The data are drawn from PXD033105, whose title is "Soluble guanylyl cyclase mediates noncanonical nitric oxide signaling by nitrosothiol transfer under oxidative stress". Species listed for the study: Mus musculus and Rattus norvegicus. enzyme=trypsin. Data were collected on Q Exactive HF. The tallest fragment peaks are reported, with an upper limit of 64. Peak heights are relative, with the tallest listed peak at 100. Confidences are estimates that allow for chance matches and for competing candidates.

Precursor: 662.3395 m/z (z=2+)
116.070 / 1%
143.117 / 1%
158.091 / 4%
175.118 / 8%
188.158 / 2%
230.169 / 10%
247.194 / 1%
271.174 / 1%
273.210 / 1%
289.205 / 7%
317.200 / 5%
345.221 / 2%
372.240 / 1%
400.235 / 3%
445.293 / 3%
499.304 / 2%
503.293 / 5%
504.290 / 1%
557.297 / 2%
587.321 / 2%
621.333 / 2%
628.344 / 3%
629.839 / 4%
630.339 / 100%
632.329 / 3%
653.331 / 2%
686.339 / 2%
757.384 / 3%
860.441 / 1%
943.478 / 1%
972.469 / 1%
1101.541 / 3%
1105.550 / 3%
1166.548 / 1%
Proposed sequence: [TMT6plex]-SM[Oxidation]VEEGTGLR, high
Modifications: a TMT 6/10/11-plex tag on the N-terminus and oxidation on M2 | Theoretical neutral mass: 1322.6703 Da | Precursor mass error: -4.4 ppm | Share of listed intensity explained: 83% | Measured neutral mass: 1322.664 Da | Order taken from the database: V3-E4, G6-T7, G8-L9
Peak assignments: prec-CH4SO++ at 630.339; tag ion at 230.169; y1+ at 175.118; a1+ at 289.205; b1+ at 317.200; y5+ at 503.293; y1-NH3+ at 158.091; b4-CH4SO+ at 628.344; b2-CH4SO+ at 400.235; y6+ at 632.329; b5-CH4SO+ at 757.384; prec-H2O++ at 653.331; y3+ at 345.221; b3-CH4SO+ at 499.304; y2-NH3+ at 271.174; y8+ at 860.441; y9-CH4SO+ at 943.478